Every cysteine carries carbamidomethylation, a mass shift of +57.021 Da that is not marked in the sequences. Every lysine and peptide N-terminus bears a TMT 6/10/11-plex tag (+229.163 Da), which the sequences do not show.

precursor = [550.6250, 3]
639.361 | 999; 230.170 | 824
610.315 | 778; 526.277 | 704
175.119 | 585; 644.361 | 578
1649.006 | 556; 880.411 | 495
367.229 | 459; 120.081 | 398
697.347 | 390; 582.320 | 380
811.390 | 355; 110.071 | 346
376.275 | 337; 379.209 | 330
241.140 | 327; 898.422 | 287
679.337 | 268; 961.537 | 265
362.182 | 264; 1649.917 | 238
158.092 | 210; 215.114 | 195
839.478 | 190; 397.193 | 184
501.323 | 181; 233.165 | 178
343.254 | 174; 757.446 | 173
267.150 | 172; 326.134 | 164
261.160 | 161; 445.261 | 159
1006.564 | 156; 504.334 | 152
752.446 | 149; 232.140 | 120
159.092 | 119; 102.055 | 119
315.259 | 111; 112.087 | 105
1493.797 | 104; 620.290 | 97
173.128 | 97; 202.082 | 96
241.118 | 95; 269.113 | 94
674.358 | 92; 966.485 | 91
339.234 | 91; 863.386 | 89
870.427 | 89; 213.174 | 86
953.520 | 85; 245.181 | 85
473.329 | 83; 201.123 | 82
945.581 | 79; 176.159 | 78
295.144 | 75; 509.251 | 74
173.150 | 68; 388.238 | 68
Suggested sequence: HNESNSILFFGR [confident]
Modifications: only the fixed ones
Chemical formula: C71[13C]4H113N20[15N]O21
Monoisotopic mass: 1648.8524 Da
Precursor error: +0.4 ppm
Bonds covered: 11 of 11
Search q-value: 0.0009
From protein: Serpin B13 (SERPINB13, Q9UIV8)
Protein positions: 376-387
Species: Homo sapiens
Neutral mass: 1648.853 Da
Assignments: {"Imm-E": 102.055, "Imm-H": 110.071, "Imm-R-NH3": 112.087, "Imm-F": 120.081, "y1-NH3+": 158.092, "internal SI-CO": 173.128, "y1+": 175.119, "internal SI": 201.123, "internal SN": 202.082, "y2-NH3+": 215.114, "intact tag": 230.170, "y2+": 232.140, "internal LF-CO": 233.165, "b2++": 241.140, "internal LF": 261.160, "internal FF-CO": 267.150, "internal FF": 295.144, "a1+": 339.234, "y3-NH3+": 362.182, "b1+": 367.229, "y3+": 379.209, "b5-H2O++": 397.193, "y4-NH3+": 509.251, "y4+": 526.277, "a3+": 582.320, "b3+": 610.315, "y5+": 639.361, "b4-H2O+": 679.337, "b4+": 697.347, "y6+": 752.446, "b5+": 811.390, "y7+": 839.478, "a6+": 870.427, "b6-H2O+": 880.411, "b6+": 898.422, "y8+": 953.520}

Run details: Taxon: Homo sapiens. The sample: material: esophageal biopsy; multiplexed: Barrett's esophagus, paired adjacent normal and non-Barrett's control biopsies. Enzyme: trypsin. The mass spectrometer used for acquisition was Q Exactive HF-X. Peaks come from MaxQuant's processed lists, in which most multiply charged fragments are given as 1+.